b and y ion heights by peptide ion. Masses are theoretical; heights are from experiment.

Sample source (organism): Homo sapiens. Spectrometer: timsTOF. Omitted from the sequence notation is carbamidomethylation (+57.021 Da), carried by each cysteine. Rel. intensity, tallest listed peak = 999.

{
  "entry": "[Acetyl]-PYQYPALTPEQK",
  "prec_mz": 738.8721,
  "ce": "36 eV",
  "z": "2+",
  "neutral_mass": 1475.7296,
  "peak_mz": [1337.674, 1174.610, 1046.552, 976.477, 883.488, 875.430, 786.436, 762.346, 715.398, 691.309, 602.314, 594.256, 501.267, 431.193, 404.214, 303.134, 275.171],
  "h": [52, 44, 505, 77, 999, 125, 124, 64, 87, 71, 406, 525, 616, 995, 160, 212, 77],
  "ion": ["y(11)", "y(10)", "y(9)", "b(8)", "y(8)", "b(7)", "y(7)", "b(6)", "y(6)", "b(5)", "y(5)", "b(4)", "y(4)", "b(3)", "y(3)", "b(2)", "y(2)"]
}

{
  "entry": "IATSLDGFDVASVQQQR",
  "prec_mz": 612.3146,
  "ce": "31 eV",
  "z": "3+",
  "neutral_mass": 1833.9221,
  "peak_mz": [1349.644, 1276.642, 1177.573, 1030.528, 1019.504, 920.436, 915.501, 816.432, 805.409, 745.395, 675.326, 658.363, 658.341, 601.319, 559.295, 486.292, 431.236, 408.720, 373.208, 303.178, 286.176, 280.151],
  "h": [140, 67, 86, 175, 124, 503, 245, 601, 270, 366, 99, 280, 156, 134, 999, 191, 757, 379, 264, 172, 372, 274],
  "ion": ["y(12)", "b(13)", "b(12)", "y(9)", "b(10)", "b(9)", "y(8)", "y(7)", "b(8)", "y(6)", "y(12)^2", "y(5)", "b(7)", "b(6)", "y(4)", "b(5)", "y(3)", "y(7)^2", "b(4)", "y(2)", "b(3)", "y(4)^2"]
}

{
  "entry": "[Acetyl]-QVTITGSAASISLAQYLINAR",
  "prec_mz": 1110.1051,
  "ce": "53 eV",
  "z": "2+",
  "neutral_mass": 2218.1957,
  "peak_mz": [1419.795, 1348.758, 1158.600, 1148.642, 958.484, 948.526, 877.489, 871.452, 800.415, 729.378, 586.367, 484.277, 371.193, 360.199, 270.145],
  "h": [244, 424, 560, 489, 647, 510, 417, 474, 352, 467, 554, 446, 719, 999, 920],
  "ion": ["y(13)", "y(12)", "b(12)", "y(10)", "b(10)", "y(8)", "y(7)", "b(9)", "b(8)", "b(7)", "y(5)", "b(4)", "b(3)", "y(3)", "b(2)"]
}

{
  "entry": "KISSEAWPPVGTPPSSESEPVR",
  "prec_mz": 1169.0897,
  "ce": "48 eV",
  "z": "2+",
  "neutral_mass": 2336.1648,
  "peak_mz": [1535.770, 1084.527, 803.389, 802.409, 616.330],
  "h": [606, 557, 999, 982, 917],
  "ion": ["y(15)", "y(10)", "y(7)", "b(7)", "b(6)"]
}

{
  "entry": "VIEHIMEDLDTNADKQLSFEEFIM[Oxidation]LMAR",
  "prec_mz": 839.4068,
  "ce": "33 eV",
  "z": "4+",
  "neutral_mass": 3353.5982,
  "peak_mz": [1359.652, 1303.110, 1296.614, 1229.576, 1195.566, 1165.054, 1155.554, 1100.533, 1030.003, 1026.999, 1026.511, 983.483, 972.982, 967.455, 937.463, 926.941, 897.469, 750.400, 723.386, 705.832, 651.815, 648.811, 637.316, 598.287, 592.345, 578.280, 513.759, 490.281, 479.261, 449.238, 377.197, 375.704, 319.162, 246.156, 240.134],
  "h": [400, 305, 266, 949, 228, 450, 161, 488, 466, 488, 461, 721, 705, 744, 289, 411, 350, 999, 488, 788, 688, 361, 977, 544, 300, 533, 172, 744, 289, 588, 572, 305, 660, 461, 383],
  "ion": ["b(23)^2", "b(22)^2", "b(11)", "b(21)^2", "b(10)", "b(20)^2", "y(9)", "b(19)^2", "y(17)^2", "b(18)^2", "y(8)", "b(17)^2", "y(16)^2", "b(8)", "y(15)^2", "b(16)^2", "y(7)", "y(6)", "b(6)", "b(12)^2", "y(10)^2", "b(11)^2", "y(5)", "b(10)^2", "b(5)", "y(9)^2", "y(8)^2", "y(4)", "b(4)", "y(7)^2", "y(3)", "y(6)^2", "y(5)^2", "y(2)", "b(4)^2"]
}

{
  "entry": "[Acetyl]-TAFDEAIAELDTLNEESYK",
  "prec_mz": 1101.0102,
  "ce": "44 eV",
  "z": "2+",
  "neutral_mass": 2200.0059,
  "peak_mz": [1675.770, 1524.743, 1411.659, 1340.622, 1218.552, 1211.579, 1103.526, 1098.495, 990.441, 983.468, 882.420, 861.399, 790.362, 769.336, 677.278, 655.293, 606.241, 526.251, 477.198, 397.208],
  "h": [269, 430, 999, 423, 538, 830, 692, 330, 661, 446, 546, 753, 776, 446, 922, 715, 407, 645, 400, 584],
  "ion": ["b(15)", "y(13)", "y(12)", "y(11)", "b(11)", "y(10)", "b(10)", "y(9)", "b(9)", "y(8)", "y(7)", "b(8)", "b(7)", "y(6)", "b(6)", "y(5)", "b(5)", "y(4)", "b(4)", "y(3)"]
}

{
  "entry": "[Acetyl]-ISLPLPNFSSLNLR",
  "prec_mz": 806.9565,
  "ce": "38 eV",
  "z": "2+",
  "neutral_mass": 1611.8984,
  "peak_mz": [1257.695, 1047.558, 1011.551, 950.505, 836.462, 689.394, 663.408, 602.362, 566.355, 515.330, 453.271, 402.246, 356.218],
  "h": [999, 823, 296, 344, 360, 376, 416, 440, 512, 559, 687, 839, 879],
  "ion": ["y(11)", "y(9)", "b(9)", "y(8)", "y(7)", "y(6)", "b(6)", "y(5)", "b(5)", "y(4)", "b(4)", "y(3)", "b(3)"]
}

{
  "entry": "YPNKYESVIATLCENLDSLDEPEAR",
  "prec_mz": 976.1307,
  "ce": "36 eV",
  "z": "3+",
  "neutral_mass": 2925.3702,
  "peak_mz": [1547.664, 1387.634, 1379.721, 1376.637, 1341.118, 1266.636, 1258.591, 1228.070, 1212.565, 1165.589, 1163.549, 1144.548, 1106.036, 1094.552, 1066.512, 1049.494, 1031.464, 1005.977, 981.468, 973.462, 948.464, 916.920, 916.437, 891.922, 881.402, 829.405, 795.367, 774.336, 770.379, 716.321, 690.364, 601.294, 572.778, 503.261, 491.237, 472.251, 375.166],
  "h": [463, 876, 210, 536, 268, 210, 376, 659, 514, 210, 420, 304, 717, 731, 977, 333, 709, 579, 890, 999, 811, 376, 470, 543, 739, 818, 753, 803, 362, 500, 290, 239, 818, 572, 789, 702, 528],
  "ion": ["y(13)", "y(12)", "b(12)", "b(24)^2", "b(23)^2", "b(11)", "y(11)", "b(21)^2", "y(21)^2", "b(10)", "b(20)^2", "y(10)", "b(19)^2", "b(9)", "y(19)^2", "b(18)^2", "y(9)", "b(17)^2", "b(8)", "y(17)^2", "b(16)^2", "y(16)^2", "y(8)", "b(15)^2", "y(15)^2", "y(7)", "b(6)", "y(13)^2", "b(13)^2", "y(6)", "b(12)^2", "y(5)", "y(10)^2", "b(4)", "b(8)^2", "y(4)", "b(3)"]
}

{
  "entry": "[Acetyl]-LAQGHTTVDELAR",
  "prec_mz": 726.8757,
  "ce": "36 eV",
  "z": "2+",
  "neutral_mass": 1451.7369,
  "peak_mz": [1098.554, 1041.532, 904.473, 803.426, 751.373, 702.378, 650.326, 549.278, 488.283],
  "h": [570, 840, 541, 756, 392, 448, 999, 924, 271],
  "ion": ["y(10)", "y(9)", "y(8)", "y(7)", "b(7)", "y(6)", "b(6)", "b(5)", "y(4)"]
}

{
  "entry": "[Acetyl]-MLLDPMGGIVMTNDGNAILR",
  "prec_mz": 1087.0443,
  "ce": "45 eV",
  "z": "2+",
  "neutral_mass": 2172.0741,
  "peak_mz": [1430.742, 1203.615, 1104.547, 973.506, 970.474, 872.458, 800.368, 743.347, 586.367, 515.253, 287.142],
  "h": [440, 360, 431, 488, 400, 360, 999, 384, 815, 360, 599],
  "ion": ["y(14)", "y(11)", "y(10)", "y(9)", "b(9)", "y(8)", "b(7)", "b(6)", "y(5)", "b(4)", "b(2)"]
}

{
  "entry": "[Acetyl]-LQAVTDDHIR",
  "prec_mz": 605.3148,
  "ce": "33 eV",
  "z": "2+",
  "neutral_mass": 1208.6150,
  "peak_mz": [1054.528, 926.469, 922.427, 855.432, 785.368, 756.363, 670.341, 655.316, 540.289, 454.266, 425.262, 355.198, 288.203, 284.160],
  "h": [439, 999, 308, 395, 217, 413, 417, 291, 521, 287, 365, 408, 343, 443],
  "ion": ["y(9)", "y(8)", "b(8)", "y(7)", "b(7)", "y(6)", "b(6)", "y(5)", "y(4)", "b(4)", "y(3)", "b(3)", "y(2)", "b(2)"]
}